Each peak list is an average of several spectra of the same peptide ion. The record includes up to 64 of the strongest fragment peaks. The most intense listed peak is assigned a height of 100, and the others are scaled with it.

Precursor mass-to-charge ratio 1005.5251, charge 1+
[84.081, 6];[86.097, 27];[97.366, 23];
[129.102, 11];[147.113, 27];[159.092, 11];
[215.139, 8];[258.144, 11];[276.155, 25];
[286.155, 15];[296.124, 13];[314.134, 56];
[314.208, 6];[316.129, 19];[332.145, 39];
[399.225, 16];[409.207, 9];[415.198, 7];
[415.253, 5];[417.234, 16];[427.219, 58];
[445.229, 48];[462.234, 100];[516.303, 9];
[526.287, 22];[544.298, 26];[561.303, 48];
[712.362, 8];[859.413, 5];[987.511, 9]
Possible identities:
#1 ETTIVWEK	almost certain
Modifications: none | Elemental formula: C46H72N10O15 | Monoisotopic mass: 1004.5179 Da | Matched intensity: 83% | Cleavages seen: 5 of 7 | Source protein: Glycerol kinase (glpK, P0A6F3) | Residues whose order the peaks leave open: E1-T3
Fragment ions:
84.081	immonium K-NH3
86.097	immonium L/I
129.102	y1-H2O
147.113	y1
159.092	immonium W
215.139	internal-TI
258.144	y2-H2O
276.155	y2
286.155	internal-VW
314.208	internal-TIV
316.129	internal-WE
332.145	b3
415.198	internal-VWE
415.253	internal-TTIV
417.234	a4
427.219	b4-H2O
445.229	b4
462.234	y3
516.303	a5
526.287	b5-H2O
544.298	b5
561.303	y4
712.362	b6-H2O
859.413	b7
987.511	precursor-H2O

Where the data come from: Taxonomy: Escherichia coli. Precursor fragmentation: HCD.